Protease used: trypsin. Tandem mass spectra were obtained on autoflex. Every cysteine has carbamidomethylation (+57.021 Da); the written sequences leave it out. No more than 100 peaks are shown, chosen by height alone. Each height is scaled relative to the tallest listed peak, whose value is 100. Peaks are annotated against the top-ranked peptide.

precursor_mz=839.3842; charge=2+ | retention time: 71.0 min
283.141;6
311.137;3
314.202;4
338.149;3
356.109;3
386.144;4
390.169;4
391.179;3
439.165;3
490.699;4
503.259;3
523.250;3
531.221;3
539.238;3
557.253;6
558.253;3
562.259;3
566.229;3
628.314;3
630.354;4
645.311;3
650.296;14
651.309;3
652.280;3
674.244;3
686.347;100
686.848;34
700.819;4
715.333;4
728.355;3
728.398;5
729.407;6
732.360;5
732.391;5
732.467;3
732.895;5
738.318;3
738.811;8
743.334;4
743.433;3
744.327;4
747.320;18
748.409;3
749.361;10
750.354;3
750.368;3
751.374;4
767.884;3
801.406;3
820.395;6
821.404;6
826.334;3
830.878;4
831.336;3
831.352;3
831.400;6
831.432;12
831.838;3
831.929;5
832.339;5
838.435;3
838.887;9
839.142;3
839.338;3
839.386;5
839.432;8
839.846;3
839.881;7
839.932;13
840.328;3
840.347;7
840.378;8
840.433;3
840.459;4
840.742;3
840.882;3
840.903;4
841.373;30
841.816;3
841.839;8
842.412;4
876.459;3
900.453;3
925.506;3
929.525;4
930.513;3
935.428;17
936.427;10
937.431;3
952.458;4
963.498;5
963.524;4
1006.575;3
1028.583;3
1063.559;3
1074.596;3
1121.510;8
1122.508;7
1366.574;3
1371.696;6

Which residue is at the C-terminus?
Phenylalanine, F.

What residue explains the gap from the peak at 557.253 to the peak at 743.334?
The residue mass of tryptophan (W) is 186.079, which matches the gap of 186.081.

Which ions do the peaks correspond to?
390.169 [y3]; 503.259 [y4]; 650.296 [y5]; 749.361 [y6]; 820.395 [y7]; 935.428 [y8]; 1121.510 [y9]; 747.320 [y12^2+]; 557.253 [b5]; 743.334 [b6]; 738.318 [y12-H2O^2+]; 738.811 [y12-NH3^2+]; 539.238 [b5-H2O]; 830.878 [p-NH3^2+]; 839.386 [p^2+]; 558.253 [b5 isotope]; 750.368 [y6 isotope]; 821.404 [y7 isotope]; 839.881 [p^2+ isotope]; 936.427 [y8 isotope]; 937.431 [y8 2nd isotope]; 1122.508 [y9 isotope]

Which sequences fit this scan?
ALQDEWDAVM[+15.9949]LHSF
Chance of being right: 99%

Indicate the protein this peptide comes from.
Pre-mRNA-processing factor 19 (PRPF19, Q9UMS4), residues 77 to 90.

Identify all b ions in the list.
b5 and b6.

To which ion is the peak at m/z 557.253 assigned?
For m/z 557.253, the assignment is b5: the first 5 residues (ALQDE), charge 1+.